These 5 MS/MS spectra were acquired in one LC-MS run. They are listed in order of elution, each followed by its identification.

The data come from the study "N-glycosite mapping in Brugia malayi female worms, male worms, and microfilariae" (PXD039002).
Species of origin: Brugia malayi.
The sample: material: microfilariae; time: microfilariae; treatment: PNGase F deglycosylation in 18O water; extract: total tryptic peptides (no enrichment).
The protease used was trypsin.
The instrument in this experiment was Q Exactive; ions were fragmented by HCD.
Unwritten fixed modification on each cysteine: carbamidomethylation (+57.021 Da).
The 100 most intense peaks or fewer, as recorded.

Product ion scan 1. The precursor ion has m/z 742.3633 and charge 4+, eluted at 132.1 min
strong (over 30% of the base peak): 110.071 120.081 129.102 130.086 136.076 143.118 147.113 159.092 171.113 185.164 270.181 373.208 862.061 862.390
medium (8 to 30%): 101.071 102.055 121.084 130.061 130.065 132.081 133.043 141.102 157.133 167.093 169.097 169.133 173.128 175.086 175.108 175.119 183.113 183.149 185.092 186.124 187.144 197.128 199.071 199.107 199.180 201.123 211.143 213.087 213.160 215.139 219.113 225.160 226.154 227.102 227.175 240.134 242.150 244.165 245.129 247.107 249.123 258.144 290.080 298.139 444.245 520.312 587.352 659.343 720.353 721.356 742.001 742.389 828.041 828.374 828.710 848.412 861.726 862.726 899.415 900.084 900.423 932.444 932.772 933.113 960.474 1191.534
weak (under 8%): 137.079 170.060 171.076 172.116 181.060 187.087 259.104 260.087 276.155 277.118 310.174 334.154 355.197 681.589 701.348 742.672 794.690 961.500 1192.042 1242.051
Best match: AVVLTTGGFSCDHSKEDSLLQEFAPEK at M+1, 0.90
Calculated mass: 2964.4175 Da | Matched intensity: 51% | Bond coverage: 11 of 26 | Stretches of unproven order: A1-V2, T6-L19, E22-F23
Annotation: y1 = 147.113 | y2 = 276.155 | y3 = 373.208 | y4 = 444.245 | y6 = 720.353 | y7 = 848.412 | y8 = 961.500 | y22+++ = 828.041 | y23+++ = 861.726 | y24+++ = 899.415 | y25+++ = 932.444 | b2 = 171.113 | b3 = 270.181 | y1-H2O = 129.102 | y1-NH3 = 130.086 | y2-H2O = 258.144 | y3-H2O = 355.197 | a2 = 143.118 | internal APE = 298.139 | Q immonium = 101.071 | E immonium = 102.055 | H immonium = 110.071 | F immonium = 120.081 | C(cam) immonium = 133.043 | F immonium 13C = 121.084 | b2 13C = 172.116 | y6 13C = 721.356 | y22+++ 13C = 828.374 | y22+++ 13C2 = 828.710 | y23+++ 13C = 862.061 | y23+++ 13C2 = 862.390 | y23+++ 13C3 = 862.726 | y25+++ 13C = 932.772 | y25+++ 13C2 = 933.113

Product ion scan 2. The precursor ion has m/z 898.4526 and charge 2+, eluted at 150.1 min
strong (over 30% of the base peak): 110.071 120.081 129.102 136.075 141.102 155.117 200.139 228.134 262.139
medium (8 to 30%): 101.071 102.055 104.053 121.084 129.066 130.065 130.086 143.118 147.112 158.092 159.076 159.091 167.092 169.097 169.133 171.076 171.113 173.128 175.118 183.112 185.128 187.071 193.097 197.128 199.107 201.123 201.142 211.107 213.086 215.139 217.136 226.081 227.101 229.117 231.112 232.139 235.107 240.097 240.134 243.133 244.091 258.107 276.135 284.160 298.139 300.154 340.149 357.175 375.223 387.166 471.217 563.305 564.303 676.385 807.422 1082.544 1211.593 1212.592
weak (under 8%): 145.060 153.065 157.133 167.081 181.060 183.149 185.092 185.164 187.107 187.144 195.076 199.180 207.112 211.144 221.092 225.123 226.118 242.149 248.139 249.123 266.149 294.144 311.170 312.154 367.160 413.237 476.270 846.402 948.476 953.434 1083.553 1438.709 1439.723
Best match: NIENLEQFMISTLDK at M+1, 0.99
Calculated mass: 1793.8870 Da | Matched intensity: 41% | Bond coverage: 12 of 14 | Stretches of unproven order: N1-I2, Q7-F8
Annotation: y1 = 147.112 | y2 = 262.139 | y3 = 375.223 | y4 = 476.270 | y5 = 563.305 | y6 = 676.385 | y7 = 807.422 | y9 = 1082.544 | y10 = 1211.593 | y12 = 1438.709 | b2 = 228.134 | b3 = 357.175 | b4 = 471.217 | y1-H2O = 129.102 | y1-NH3 = 130.086 | b2-NH3 = 211.107 | b3-NH3 = 340.149 | a2 = 200.139 | Q immonium = 101.071 | E immonium = 102.055 | M immonium = 104.053 | F immonium = 120.081 | F immonium 13C = 121.084 | a2 13C = 201.142 | y5 13C = 564.303 | y9 13C = 1083.553 | y10 13C = 1212.592 | y12 13C = 1439.723

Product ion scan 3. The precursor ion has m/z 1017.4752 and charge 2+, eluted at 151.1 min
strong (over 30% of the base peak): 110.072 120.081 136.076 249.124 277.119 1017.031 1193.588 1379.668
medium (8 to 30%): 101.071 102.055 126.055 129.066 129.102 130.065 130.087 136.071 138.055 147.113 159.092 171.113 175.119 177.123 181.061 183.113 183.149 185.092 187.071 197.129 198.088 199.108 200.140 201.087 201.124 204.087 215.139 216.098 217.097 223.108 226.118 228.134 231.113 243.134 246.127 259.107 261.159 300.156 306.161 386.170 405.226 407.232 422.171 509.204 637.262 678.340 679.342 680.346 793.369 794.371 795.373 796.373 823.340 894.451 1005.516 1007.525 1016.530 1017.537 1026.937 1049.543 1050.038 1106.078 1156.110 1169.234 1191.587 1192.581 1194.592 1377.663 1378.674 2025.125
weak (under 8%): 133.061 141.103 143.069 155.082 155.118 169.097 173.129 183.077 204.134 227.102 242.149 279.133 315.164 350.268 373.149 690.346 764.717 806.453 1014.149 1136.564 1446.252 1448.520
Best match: EFYSQWGELVDCIVMR at M+2, 0.99
Calculated mass: 2030.9230 Da | Matched intensity: 49% | Bond coverage: 9 of 15 | Stretches of unproven order: E1-F2, Y3-Q5, G7-E8, L9-V10, C12-I13
Annotation: y1 = 175.119 | y2 = 306.161 | y3 = 405.226 | y5 = 678.340 | y6 = 793.369 | y8 = 1005.516 | y10 = 1191.587 | y11 = 1377.663 | b2 = 277.119 | b2-H2O = 259.107 | b3-H2O = 422.171 | b4-H2O = 509.204 | b5-H2O = 637.262 | b6-H2O = 823.340 | a1 = 102.055 | a2 = 249.124 | internal GEL = 300.156 | internal WGE = 373.149 | Q immonium = 101.071 | F immonium = 120.081 | Y immonium = 136.076 | W immonium = 159.092 | y5 13C = 679.342 | y5 13C2 = 680.346 | y6 13C = 794.371 | y6 13C2 = 795.373 | y6 13C3 = 796.373 | y10 13C = 1192.581 | y10 13C2 = 1193.588 | y10 13C3 = 1194.592 | y11 13C = 1378.674 | y11 13C2 = 1379.668

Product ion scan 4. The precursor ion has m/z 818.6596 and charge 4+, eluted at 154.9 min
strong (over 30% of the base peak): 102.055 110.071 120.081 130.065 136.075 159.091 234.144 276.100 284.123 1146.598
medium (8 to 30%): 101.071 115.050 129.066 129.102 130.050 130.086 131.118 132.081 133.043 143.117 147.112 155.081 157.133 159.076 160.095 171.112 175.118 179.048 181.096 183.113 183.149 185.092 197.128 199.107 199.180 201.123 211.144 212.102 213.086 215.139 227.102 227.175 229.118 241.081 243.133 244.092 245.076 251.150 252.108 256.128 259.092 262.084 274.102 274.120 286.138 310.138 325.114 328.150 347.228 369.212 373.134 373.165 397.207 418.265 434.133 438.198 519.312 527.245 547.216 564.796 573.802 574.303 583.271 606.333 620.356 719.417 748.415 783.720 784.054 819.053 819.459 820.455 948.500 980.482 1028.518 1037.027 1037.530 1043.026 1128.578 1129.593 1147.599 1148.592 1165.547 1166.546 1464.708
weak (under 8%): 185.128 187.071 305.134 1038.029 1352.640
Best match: GGEEPLPEGIWWLLCTGDIPTEAQTTAISK at M+2, 0.99
Calculated mass: 3268.5962 Da | Matched intensity: 42% | Bond coverage: 15 of 29 | Stretches of unproven order: P5-L6, P7-W11, W12-L13, L14-I19, P20-T21, E22-A23
Annotation: y1 = 147.112 | y2 = 234.144 | y3 = 347.228 | y4 = 418.265 | y5 = 519.312 | y6 = 620.356 | y7 = 748.415 | y9 = 948.500 | y11 = 1146.598 | y11++ = 573.802 | b2 = 115.050 | b3 = 244.092 | b4 = 373.134 | b6 = 583.271 | b11 = 1165.547 | b13 = 1464.708 | y1-H2O = 129.102 | y1-NH3 = 130.086 | y4-NH3++ = 201.123 | y11-H2O = 1128.578 | y11-H2O++ = 564.796 | internal TGD = 274.102 | internal PEG = 284.123 | internal GDI = 286.138 | internal PTE-H2O = 310.138 | internal PTE = 328.150 | internal LPEG = 397.207 | internal CTGD = 434.133 | internal PTEAQ = 527.245 | Q immonium = 101.071 | E immonium = 102.055 | C(cam) immonium = 133.043 | W immonium = 159.091 | W immonium 13C = 160.095 | y11++ 13C = 574.303 | y11 13C = 1147.599 | b11 13C = 1166.546

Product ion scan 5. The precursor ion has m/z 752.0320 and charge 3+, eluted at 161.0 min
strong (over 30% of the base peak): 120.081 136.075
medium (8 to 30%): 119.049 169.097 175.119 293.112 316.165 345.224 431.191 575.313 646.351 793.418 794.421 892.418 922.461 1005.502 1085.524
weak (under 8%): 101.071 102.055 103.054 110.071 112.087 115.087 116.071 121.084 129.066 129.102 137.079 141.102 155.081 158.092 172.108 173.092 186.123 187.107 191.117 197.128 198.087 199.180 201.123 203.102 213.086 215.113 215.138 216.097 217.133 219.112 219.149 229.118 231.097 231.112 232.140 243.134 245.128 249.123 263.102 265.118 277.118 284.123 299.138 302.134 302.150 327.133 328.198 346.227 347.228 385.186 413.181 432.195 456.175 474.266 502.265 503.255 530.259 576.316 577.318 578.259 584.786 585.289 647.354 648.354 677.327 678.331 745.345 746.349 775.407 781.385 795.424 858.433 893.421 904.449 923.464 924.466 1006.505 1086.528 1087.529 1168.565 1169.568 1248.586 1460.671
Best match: FPAFDVSQLYYEFATELGR at M+1, 0.99
Calculated mass: 2252.0790 Da | Matched intensity: 90% | Bond coverage: 15 of 18 | Stretches of unproven order: F1-P2, F4-D5, S7-Q8
Annotation: y1 = 175.119 | y2 = 232.140 | y3 = 345.224 | y4 = 474.266 | y5 = 575.313 | y6 = 646.351 | y7 = 793.418 | y8 = 922.461 | y9 = 1085.524 | y10 = 1248.586 | b2 = 245.128 | b3 = 316.165 | b5 = 578.259 | b6 = 677.327 | b8 = 892.418 | b9 = 1005.502 | b10 = 1168.565 | b12 = 1460.671 | y1-NH3 = 158.092 | y2-NH3 = 215.113 | y3-NH3 = 328.198 | y7-H2O = 775.407 | y8-H2O = 904.449 | b7-H2O = 746.349 | a2 = 217.133 | internal PA-CO = 141.102 | internal AT-H2O = 155.081 | internal PA = 169.097 | internal AT = 173.092 | internal VS = 187.107 | internal AF-CO = 191.117 | internal SQ-H2O = 198.087 | internal TE-CO = 203.102 | internal TE-H2O = 213.086 | internal EL-CO = 215.138 | internal SQ = 216.097 | internal AF = 219.112 | internal TE = 231.097 | internal EL = 243.134 | internal EF-CO = 249.123 | internal FD = 263.102 | internal YE-CO = 265.118 | internal EF = 277.118 | internal DVS-H2O = 284.123 | internal YE = 293.112 | internal YY-CO = 299.138 | internal DVS = 302.134 | internal YY = 327.133 | internal PAFD = 431.191 | internal YYE = 456.175 | internal PAFDV = 530.259 | Q immonium = 101.071 | E immonium = 102.055 | R-NH3 immonium = 112.087 | F immonium = 120.081 | Y immonium = 136.075 | F immonium 13C = 121.084 | Y immonium 13C = 137.079 | y3 13C = 346.227 | internal PAFD 13C = 432.195 | y5 13C = 576.316 | y5 13C2 = 577.318 | y6 13C = 647.354 | y6 13C2 = 648.354 | b6 13C = 678.331 | y7 13C = 794.421 | y7 13C2 = 795.424 | b8 13C = 893.421 | y8 13C = 923.464 | y8 13C2 = 924.466 | b9 13C = 1006.505 | y9 13C = 1086.528 | y9 13C2 = 1087.529 | b10 13C = 1169.568